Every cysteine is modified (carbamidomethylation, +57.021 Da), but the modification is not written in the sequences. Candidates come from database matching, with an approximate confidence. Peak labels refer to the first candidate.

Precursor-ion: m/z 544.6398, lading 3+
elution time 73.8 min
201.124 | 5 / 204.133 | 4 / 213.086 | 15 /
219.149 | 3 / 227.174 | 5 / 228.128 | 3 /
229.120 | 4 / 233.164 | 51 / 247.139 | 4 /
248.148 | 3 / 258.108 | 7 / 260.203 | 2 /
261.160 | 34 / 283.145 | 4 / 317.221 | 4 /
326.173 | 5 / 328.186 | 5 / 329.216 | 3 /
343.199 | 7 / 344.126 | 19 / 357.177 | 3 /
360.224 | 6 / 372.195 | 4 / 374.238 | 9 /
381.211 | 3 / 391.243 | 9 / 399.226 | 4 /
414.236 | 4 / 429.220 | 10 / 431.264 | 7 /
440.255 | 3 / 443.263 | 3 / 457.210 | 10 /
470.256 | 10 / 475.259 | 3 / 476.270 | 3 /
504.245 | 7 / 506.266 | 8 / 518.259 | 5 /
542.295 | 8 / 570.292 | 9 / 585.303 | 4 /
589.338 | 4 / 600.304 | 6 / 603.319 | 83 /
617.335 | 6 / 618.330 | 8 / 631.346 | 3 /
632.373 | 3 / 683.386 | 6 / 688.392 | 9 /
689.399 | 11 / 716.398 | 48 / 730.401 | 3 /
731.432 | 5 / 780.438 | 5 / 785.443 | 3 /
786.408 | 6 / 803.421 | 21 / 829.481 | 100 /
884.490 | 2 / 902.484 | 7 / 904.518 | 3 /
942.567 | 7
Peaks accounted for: 204.133: y(2) | 317.221: y(3) | 431.264: y(4) | 688.392: y(7) | 803.421: y(8) | 902.484: y(9) | 631.346: y(12)(2+) | 258.108: b(3) | 470.256: b(5) | 617.335: b(6) | 730.401: b(7) | 829.481: b(8) | 414.236: y(4)-NH3 | 786.408: y(8)-NH3 | 884.490: y(9)-H2O | 328.186: internal DIV | 360.224: internal IVF
Top candidate: AADIVFLVDGSINLGK
ID confidence: 99%
Close rivals: none in contention
Elemental formula: C74H122N18O23
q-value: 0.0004
Stretches of unproven order: A1-D3, G10-I12, G15-K16

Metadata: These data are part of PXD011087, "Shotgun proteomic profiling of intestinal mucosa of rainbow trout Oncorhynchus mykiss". The sample was obtained from Oncorhynchus mykiss. Conditions of this sample: material: posterior intestinal mucosa; treatment: mock exposure (sterile tryptic soya broth); time: 3 days post exposure; extract: FASP tryptic digest. Protease used: trypsin. Data acquired on TripleTOF 5600.